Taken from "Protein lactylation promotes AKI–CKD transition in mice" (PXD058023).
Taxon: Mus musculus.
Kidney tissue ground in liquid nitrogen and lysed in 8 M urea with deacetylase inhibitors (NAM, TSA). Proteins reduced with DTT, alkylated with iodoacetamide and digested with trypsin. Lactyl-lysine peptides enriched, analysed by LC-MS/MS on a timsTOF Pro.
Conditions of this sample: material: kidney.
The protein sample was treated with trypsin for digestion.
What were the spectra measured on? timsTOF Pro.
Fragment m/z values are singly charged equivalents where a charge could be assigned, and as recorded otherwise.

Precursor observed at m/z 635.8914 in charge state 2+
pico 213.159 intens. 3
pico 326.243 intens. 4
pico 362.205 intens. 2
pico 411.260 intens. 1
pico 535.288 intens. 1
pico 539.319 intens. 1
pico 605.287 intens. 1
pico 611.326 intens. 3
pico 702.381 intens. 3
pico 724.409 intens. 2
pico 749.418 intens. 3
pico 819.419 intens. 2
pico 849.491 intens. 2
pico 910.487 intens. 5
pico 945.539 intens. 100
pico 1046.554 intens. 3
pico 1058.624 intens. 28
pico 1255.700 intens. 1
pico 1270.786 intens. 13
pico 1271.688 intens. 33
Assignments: 213.159: b2+ | 326.243: b3+ | 411.260: internal-PVK[+86.0368] | 535.288: y4+ | 539.319: internal-PVK[+86.0368]Q | 702.381: internal-PVK[+86.0368]QY | 749.418: y5+ | 945.539: y7+ | 1058.624: y8+
Peptide matches:
1. VLIPVK[+86.0368]QYPK	toss-up, 40%